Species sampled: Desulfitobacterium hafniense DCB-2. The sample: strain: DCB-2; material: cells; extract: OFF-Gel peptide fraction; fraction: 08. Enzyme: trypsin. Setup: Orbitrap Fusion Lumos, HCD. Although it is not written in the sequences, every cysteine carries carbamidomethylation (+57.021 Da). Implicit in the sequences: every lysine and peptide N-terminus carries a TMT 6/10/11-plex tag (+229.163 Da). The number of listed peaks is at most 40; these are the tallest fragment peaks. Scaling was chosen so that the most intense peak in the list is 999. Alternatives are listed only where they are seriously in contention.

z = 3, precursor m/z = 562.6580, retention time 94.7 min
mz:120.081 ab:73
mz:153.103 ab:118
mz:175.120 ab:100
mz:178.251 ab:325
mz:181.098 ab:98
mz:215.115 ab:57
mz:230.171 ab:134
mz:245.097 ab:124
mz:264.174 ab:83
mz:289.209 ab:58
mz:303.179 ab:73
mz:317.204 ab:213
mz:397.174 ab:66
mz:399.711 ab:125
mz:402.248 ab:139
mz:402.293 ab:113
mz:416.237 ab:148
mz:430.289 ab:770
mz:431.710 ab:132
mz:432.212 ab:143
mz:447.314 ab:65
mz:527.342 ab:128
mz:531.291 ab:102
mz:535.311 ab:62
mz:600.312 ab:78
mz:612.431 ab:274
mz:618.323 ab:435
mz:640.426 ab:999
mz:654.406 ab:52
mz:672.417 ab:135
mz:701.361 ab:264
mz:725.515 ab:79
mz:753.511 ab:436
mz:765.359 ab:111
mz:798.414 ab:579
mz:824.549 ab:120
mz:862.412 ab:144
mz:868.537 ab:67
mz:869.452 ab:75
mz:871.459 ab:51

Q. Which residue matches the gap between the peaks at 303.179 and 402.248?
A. Observed 99.069, residue mass 99.068, matched to valine (V).

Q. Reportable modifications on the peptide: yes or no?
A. Reportable modification: yes; oxidation on M8.

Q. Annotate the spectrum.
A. y1 175.120, y3 303.179, y4 402.248, y5 531.291, y6 618.323, y7 765.359, y8 862.412, y8++ 431.710, b1 317.204, b2 430.289, b3 527.342, b4 640.426, b5 753.511, b6 824.549, y2-NH3 215.115, y6-H2O 600.312, y7-CH4SO 701.361, y8-CH4SO 798.414, y8-CH4SO++ 399.711, y9-CH4SO 869.452, a1 289.209, a2 402.293, a4 612.431, a5 725.515, int PM(ox) 245.097, intact tag 230.171, y8++ isotope 432.212

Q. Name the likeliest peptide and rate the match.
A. SLPLLAPM(ox)SEVAGR (confidence 0.99)

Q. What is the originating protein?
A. Alanine dehydrogenase (Dhaf_2068, B8FRW7), residues 126 to 139.

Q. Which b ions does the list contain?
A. b1, b2, b3, b4, b5 and b6.